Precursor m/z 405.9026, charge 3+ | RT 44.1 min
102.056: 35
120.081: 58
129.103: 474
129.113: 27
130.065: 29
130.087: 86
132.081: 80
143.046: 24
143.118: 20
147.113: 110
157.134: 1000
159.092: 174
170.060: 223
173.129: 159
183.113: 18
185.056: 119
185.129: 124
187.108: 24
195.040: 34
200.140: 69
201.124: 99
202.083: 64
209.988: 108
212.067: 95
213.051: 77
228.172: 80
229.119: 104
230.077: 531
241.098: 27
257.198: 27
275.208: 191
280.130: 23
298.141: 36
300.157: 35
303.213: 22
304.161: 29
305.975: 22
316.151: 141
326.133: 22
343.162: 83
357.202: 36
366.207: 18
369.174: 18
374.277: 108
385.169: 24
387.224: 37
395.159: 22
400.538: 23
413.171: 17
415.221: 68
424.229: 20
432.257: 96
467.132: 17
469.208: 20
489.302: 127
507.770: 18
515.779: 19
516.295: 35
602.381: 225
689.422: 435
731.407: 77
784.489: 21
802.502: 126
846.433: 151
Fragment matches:
  147.113 y1 +K
  275.208 y2 +K
  374.277 y3 +V
  489.302 y4 +D
  602.381 y5 +L
  689.422 y6 +S
  802.502 y7 +L
  516.295 y9++ +DN
  185.129 b2 +AI
  300.157 b3 +D
  129.103 y1-H2O
  130.087 y1-NH3
  257.198 y2-H2O
  784.489 y7-H2O
  507.770 y9-NH3++
  157.134 a2
  173.129 internal LS-CO
  183.113 internal LS-H2O
  201.124 internal LS
  202.083 internal DN-CO
  228.172 internal VK
  229.119 internal ID
  230.077 internal DN
  298.141 internal SLD-H2O
  316.151 internal SLD
  343.162 internal IDN
  415.221 internal SLDV
First choice: AIDNLSLDVKK - near certain, 99%
Formula: C53H94N14O18 | Mass error: -0.9 ppm | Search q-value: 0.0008 | Species: Clostridioides difficile | Neutral mass: 1214.686 Da | Residues whose order the peaks leave open: A1-I2

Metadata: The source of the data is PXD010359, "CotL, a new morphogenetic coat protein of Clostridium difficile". Sample from Clostridioides difficile 630. The sample: strain: 630; material: spores; extract: total spore proteins, urea 8 M. Digestion was done with trypsin. Spectra were recorded on Q Exactive HF using HCD fragmentation.